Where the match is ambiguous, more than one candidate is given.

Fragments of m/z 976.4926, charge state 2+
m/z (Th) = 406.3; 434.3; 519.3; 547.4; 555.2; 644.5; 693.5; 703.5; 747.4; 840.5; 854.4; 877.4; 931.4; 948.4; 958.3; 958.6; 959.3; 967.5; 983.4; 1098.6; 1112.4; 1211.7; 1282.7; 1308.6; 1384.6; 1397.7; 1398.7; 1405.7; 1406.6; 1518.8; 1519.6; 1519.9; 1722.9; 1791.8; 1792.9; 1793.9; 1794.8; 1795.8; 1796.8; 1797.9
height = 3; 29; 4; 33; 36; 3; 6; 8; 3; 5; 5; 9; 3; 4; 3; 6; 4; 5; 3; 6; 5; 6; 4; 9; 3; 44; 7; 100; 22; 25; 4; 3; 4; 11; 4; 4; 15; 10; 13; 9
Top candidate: (+304.21)-ELPPVEELADGC(+57.02)YR
Match probability: 99%
Calculated mass: 1950.9682 Da
Backbone bonds with an ion: 9 of 13
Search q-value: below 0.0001
Source protein: Magnesium and cobalt efflux protein CorC (KY5_2656c, A0A291Q8C5)
Position in protein: 332-345
Taxon: Streptomyces formicae
Measured neutral mass: 1950.971 Da
Marked peaks:
- a1, 406.3
- b1, 434.3
- a2, 519.3
- b2, 547.4
- y4, 555.2
- b3, 644.5
- y12++, 703.5
- b5, 840.5
- y7, 854.4
- precursor-H2O++, 967.5
- y8, 983.4
- b7, 1098.6
- y9, 1112.4
- b8, 1211.7
- b9, 1282.7
- y11, 1308.6
- b10, 1397.7
- b10 isotope, 1398.7
- y12, 1405.7
- y12 isotope, 1406.6
- y13, 1518.8
- y13 isotope, 1519.6

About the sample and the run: The sample material stems from Streptomyces formicae. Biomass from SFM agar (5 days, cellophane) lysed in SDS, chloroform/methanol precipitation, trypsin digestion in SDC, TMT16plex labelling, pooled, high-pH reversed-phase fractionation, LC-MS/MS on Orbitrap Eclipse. Recorded for this sample: material: whole-cell biomass; medium: SFM agar; time: 5 days growth. The peptides come from proteins digested with trypsin. The instrument in this experiment was Orbitrap Eclipse; ions were fragmented by CID. Fragment masses are of low resolution, good to about 0.5 m/z.